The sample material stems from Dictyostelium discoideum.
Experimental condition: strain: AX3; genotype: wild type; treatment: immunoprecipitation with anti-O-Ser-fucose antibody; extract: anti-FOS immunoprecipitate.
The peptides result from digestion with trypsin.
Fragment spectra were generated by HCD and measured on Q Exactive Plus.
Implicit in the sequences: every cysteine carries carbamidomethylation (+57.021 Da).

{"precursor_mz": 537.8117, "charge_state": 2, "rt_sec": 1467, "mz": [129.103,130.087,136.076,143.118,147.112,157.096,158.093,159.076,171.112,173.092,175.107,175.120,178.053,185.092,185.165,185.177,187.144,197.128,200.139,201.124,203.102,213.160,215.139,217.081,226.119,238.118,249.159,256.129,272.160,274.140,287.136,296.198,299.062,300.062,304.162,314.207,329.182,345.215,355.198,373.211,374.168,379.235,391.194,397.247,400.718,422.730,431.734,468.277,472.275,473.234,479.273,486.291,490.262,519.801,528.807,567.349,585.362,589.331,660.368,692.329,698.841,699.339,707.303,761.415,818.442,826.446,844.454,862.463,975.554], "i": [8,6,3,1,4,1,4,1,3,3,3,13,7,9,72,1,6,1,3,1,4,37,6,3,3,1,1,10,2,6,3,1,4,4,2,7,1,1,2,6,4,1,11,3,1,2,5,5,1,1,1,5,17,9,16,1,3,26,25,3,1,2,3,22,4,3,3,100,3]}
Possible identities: {"VITTAVVSER": "very high, 99%"}
Modifications: none
Molecular formula: C46H83N13O16
Theoretical neutral mass: 1073.6081 Da
Precursor error: +0.7 ppm
Matched intensity: 85%
Bond coverage: 9 of 9
Organism: Dictyostelium discoideum
Precursor neutral mass: 1073.609 Da
Residues the ladder does not order: none
Identified fragments: 143.118 [AV-CO internal], 158.093 [y1-NH3+], 171.112 [AV internal], 173.092 [TA internal], 175.107 [TT-CO internal], 175.120 [y1+], 185.092 [TT-H2O internal], 185.165 [a2+], 187.144 [IT-CO internal], 197.128 [IT-H2O internal], 203.102 [TT internal], 213.160 [b2+], 215.139 [IT internal], 217.081 [SE internal], 256.129 [TTA-H2O internal], 272.160 [TAV internal], 274.140 [TTA internal], 287.136 [y2-NH3+], 296.198 [b3-H2O+], 304.162 [y2+], 314.207 [b3+], 373.211 [TTAV internal], 374.168 [y3-NH3+], 391.194 [y3+], 397.247 [b4-H2O+], 422.730 [y8-H2O++], 431.734 [y8++], 468.277 [b5-H2O+], 473.234 [y4-NH3+], 479.273 [y9-H2O++], 486.291 [b5+], 490.262 [y4+], 528.807 [p-H2O++], 567.349 [b6-H2O+], 585.362 [b6+], 589.331 [y5+], 660.368 [y6+], 761.415 [y7+], 844.454 [y8-H2O+], 862.463 [y8+], 975.554 [y9+]